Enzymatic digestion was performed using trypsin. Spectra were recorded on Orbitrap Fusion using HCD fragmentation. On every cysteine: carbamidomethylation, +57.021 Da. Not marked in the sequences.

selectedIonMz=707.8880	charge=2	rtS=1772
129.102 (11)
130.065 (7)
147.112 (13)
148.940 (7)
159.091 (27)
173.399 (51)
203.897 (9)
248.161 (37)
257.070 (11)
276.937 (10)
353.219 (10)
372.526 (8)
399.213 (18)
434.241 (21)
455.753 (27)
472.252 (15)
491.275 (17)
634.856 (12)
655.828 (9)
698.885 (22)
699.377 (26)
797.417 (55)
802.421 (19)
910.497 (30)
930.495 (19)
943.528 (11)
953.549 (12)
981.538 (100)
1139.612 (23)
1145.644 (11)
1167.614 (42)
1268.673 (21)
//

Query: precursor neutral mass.
Using (m/z − 1.00728) × 2, the mass is 1413.761 Da.

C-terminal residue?
K, lysine.

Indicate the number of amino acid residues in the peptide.
The peptide has 12 residues.

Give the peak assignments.
y1 +K	147.112
y2 +T	248.161
y3 +W	434.241
y8	943.528
b4	472.252
b7 +PVE	797.417
b7++	399.213
b8 +L	910.497
b8++	455.753
b9 +A	981.538
b9++	491.275
b10 +W	1167.614
b11 +T	1268.673
y1-H2O	129.102
a9	953.549
prec-H2O++	698.885
prec-NH3++	699.377
imm W	159.091

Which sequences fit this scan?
{"RSEVPVELAWTK": "99%"}

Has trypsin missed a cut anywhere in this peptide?
1, namely after R1.

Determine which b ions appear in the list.
b4, b7, b8, b9, b10 and b11.

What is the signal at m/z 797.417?
The peak at m/z 797.417 is assigned to b7, which represents the first 7 residues (RSEVPVE), charge 1+.

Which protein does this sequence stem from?
Ribonuclease D (rnd, A0A0D8FRB8), residues 229 to 240.